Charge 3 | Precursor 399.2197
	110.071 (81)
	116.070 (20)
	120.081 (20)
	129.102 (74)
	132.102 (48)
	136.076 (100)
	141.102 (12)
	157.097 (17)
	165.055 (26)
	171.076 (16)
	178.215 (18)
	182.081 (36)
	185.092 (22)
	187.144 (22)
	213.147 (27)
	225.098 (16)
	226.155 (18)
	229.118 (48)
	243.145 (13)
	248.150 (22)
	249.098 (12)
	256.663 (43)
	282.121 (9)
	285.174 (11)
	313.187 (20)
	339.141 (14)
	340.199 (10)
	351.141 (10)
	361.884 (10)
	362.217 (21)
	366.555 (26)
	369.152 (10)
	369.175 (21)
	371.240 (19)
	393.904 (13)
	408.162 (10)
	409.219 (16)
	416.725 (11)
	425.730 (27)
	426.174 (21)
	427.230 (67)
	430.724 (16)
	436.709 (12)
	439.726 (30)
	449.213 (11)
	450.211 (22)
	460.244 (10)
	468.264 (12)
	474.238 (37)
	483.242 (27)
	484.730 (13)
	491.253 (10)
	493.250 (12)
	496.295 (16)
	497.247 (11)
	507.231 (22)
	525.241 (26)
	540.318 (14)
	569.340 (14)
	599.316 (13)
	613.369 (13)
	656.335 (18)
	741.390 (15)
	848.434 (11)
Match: SPKNIGGSHSVL
ID confidence: 99%
Molecular formula: C51H86N16O17 | Mass error: +1.3 ppm | Intensity explained: 34% | Backbone bonds with an ion: 9 of 11 | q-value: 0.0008 | Protein: Ferric-chelate reductase 1 (FRRS1, Q6ZNA5) | Residues: 357-368 | Organism: Homo sapiens | Stretches of unproven order: S1-P2, G7-S8
Ion assignments: y1 = 132.102, y6 = 599.316, y7 = 656.335, b2 = 185.092, b3 = 313.187, b3²⁺ = 157.097, b4 = 427.230, b5 = 540.318, b8 = 741.390, b9²⁺ = 439.726, b10²⁺ = 483.242, b4-H2O = 409.219, b9-H2O²⁺ = 430.724, b10-H2O²⁺ = 474.238, int GSH = 282.121, int GGSH = 339.141, int PKN = 340.199, int GSHS = 369.152, imm H = 110.071

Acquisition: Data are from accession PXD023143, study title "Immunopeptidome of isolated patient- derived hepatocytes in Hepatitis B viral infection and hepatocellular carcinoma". Biological source: Homo sapiens. Experimental condition: extract: HLA-I bound peptides (immunoprecipitation). Peptides analyzed as is, no protease digest. The fragmentation method was HCD, and the measurements were made on Orbitrap Fusion Lumos.